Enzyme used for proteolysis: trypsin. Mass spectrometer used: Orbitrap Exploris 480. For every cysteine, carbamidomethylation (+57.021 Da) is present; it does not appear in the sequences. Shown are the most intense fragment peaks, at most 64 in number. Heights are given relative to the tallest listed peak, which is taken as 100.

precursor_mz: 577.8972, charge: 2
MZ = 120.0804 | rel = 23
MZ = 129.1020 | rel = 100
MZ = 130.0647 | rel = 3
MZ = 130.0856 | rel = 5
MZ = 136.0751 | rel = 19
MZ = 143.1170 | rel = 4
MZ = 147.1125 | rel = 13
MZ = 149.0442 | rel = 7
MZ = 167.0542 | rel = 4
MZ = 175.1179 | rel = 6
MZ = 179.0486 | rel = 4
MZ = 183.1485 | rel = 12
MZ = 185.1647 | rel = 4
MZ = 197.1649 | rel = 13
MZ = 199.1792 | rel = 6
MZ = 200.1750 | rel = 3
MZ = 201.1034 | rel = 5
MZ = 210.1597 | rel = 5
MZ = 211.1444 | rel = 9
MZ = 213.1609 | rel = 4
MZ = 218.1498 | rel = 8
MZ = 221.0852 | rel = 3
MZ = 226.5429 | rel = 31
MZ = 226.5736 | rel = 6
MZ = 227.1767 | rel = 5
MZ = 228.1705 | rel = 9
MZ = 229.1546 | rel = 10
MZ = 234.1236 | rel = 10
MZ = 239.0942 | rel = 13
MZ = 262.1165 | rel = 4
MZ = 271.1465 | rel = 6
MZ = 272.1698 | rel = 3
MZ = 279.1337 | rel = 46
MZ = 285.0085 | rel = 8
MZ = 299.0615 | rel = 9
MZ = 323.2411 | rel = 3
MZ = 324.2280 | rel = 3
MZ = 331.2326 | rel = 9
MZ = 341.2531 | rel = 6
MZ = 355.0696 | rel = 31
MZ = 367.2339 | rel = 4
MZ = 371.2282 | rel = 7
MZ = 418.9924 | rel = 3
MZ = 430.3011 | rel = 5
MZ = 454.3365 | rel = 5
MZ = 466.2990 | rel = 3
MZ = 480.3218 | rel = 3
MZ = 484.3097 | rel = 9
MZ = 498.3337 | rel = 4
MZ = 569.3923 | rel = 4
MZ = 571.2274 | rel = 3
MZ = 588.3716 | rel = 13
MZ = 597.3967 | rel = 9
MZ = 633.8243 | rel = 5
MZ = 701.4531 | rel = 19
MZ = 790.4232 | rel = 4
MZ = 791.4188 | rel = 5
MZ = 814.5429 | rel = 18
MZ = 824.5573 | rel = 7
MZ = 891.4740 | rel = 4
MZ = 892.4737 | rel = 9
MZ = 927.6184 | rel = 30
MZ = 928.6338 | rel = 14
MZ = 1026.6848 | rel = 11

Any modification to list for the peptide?
No modification to report.

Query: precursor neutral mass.
It is 1153.780 Da, since (m/z − 1.00728) × 2 gives that value.

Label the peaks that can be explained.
{"147.1125": "y_1 +K", "218.1498": "y_2 +A", "331.2326": "y_3 +L", "430.3011": "y_4 +V", "588.3716": "y_6 +SA", "701.4531": "y_7 +I", "814.5429": "y_8 +I", "927.6184": "y_9 +I", "1026.6848": "y_10 +V", "228.1705": "b_2 +KV", "341.2531": "b_3 +I", "454.3365": "b_4 +I", "824.5573": "b_8", "129.1020": "y_1-H2O", "130.0856": "y_1-NH3", "484.3097": "y_5-NH3", "210.1597": "b_2-H2O", "211.1444": "b_2-NH3", "323.2411": "b_3-H2O", "324.2280": "b_3-NH3", "200.1750": "a_2", "371.2282": "internal ISAV"}

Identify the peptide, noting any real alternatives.
KVIIISAVLAK
Confidence: 99%